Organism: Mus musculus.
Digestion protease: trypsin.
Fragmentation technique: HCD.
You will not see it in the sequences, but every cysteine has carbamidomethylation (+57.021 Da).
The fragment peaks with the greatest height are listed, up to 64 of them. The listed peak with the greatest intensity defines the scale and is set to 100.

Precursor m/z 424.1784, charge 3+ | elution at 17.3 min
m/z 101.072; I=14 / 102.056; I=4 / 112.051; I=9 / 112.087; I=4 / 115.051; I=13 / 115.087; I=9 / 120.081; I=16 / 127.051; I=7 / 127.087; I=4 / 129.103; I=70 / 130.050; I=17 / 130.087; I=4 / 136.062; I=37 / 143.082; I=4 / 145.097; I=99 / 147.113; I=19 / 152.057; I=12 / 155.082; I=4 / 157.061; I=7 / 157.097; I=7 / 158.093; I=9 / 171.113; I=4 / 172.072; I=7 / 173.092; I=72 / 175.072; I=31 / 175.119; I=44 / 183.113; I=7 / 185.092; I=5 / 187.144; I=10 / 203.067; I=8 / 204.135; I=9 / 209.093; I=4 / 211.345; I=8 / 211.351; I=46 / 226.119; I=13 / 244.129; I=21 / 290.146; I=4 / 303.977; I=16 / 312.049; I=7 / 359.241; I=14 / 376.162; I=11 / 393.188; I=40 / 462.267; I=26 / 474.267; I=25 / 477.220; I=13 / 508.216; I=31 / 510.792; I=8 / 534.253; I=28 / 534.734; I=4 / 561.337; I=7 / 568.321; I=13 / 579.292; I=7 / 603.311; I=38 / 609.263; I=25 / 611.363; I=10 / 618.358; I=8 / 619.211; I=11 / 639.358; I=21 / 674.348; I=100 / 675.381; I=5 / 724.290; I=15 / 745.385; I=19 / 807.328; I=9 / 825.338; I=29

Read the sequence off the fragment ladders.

A precursor at m/z 424.1784 with charge 3+ means a neutral mass of 1269.513 Da.

y ions in order from the C-terminus, measured from water plus a proton (19.018):
y1 175.119: +156.101 = R
y? 393.188: +218.069 = tentatively A + M(+15.99), or M + S, order unknown
y? 508.216: +115.028 = D
y? 609.263: +101.047 = T
y? 724.290: +115.027 = D
y? 825.338: +101.048 = T
How far from the last y ion to MH+? 445.18 = a gap, left open

Together the steps give {445.18}TDTD{218.069}R, with each open stretch written as its mass.

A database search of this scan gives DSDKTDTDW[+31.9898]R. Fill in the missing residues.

- DSDK: calculated 445.181, observed 445.18
- W[+31.9898]: calculated 218.069, observed 218.069
Total: 1269.511 Da calculated, 1269.513 Da from the precursor.

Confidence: probable, 90%
Identified fragments: 112.087 -> imm R-NH3, 158.093 -> y1-NH3, 175.072 -> a2, 175.119 -> y1, 203.067 -> b2, 376.162 -> y2-NH3, 393.188 -> y2, 477.220 -> y7++, 508.216 -> y3, 534.734 -> y8++, 609.263 -> y4, 724.290 -> y5, 807.328 -> y6-H2O, 825.338 -> y6